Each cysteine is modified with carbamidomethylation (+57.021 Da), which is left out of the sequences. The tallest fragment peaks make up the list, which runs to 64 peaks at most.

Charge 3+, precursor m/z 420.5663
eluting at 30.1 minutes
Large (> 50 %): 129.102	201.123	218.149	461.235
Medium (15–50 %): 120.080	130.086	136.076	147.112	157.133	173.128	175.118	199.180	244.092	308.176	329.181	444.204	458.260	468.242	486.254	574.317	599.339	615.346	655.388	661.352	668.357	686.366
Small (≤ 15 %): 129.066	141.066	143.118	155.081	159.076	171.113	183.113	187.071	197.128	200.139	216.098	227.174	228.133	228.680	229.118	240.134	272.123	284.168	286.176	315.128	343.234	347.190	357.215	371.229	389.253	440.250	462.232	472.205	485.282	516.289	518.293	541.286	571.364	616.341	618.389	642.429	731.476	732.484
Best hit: DLKELSLNEAK
ID confidence: very strong
Modifications: none | Monoisotopic mass: 1258.6769 Da | Matched intensity: 60% | Cleavages seen: 9 of 10 | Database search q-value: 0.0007 | Precursor neutral mass: 1258.677 Da
Interpreted peaks: {"y1-18": 129.102, "y1-17": 130.086, "y1": 147.112, "y2-18": 200.139, "a2": 201.123, "int. NE-28": 216.098, "y2": 218.149, "int. LN": 228.133, "b2": 229.118, "int. NE": 244.092, "int. NEA": 315.128, "y3-18": 329.181, "y3": 347.190, "b3": 357.215, "int. LKE": 371.229, "y4-17": 444.204, "a4": 458.260, "y4": 461.235, "b4-18": 468.242, "b4": 486.254, "y9^2": 516.289, "y5": 574.317, "b5": 599.339, "y6": 661.352, "b6-18": 668.357, "b6": 686.366}

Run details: The proteins were cleaved with trypsin. How were the spectra acquired? On Q Exactive HF, using HCD.